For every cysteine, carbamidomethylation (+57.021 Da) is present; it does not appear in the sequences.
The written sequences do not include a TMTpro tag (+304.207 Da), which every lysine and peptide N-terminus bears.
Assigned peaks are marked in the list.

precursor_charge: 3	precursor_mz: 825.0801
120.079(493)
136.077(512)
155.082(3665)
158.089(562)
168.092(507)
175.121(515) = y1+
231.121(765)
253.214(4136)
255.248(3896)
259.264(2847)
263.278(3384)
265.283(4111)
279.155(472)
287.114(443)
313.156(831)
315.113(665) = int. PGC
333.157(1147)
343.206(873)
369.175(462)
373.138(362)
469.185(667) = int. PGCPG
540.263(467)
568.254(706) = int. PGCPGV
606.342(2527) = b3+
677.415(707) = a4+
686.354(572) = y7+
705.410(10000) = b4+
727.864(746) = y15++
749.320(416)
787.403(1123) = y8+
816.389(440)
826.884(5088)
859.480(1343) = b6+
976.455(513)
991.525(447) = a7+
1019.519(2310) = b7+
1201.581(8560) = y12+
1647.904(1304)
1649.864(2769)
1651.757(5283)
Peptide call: ATEVPGCPGVPSTETAGQTGPR
Assignment confidence: strong, 90%
Other possibilities: none
Modifications: only the fixed ones | Bonds covered: 8 of 21 | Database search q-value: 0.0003 | Measured neutral mass: 2472.218 Da

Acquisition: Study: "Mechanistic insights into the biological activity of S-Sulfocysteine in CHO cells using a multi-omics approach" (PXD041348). Species sampled: Cricetulus griseus. The sample: run type: fraction series; strain: CHO-K1 GS; material: cells; extract: tryptic peptides, high pH reversed-phase fraction; fraction: fraction 1. Digestion: trypsin. The mass spectrometer was timsTOF Pro.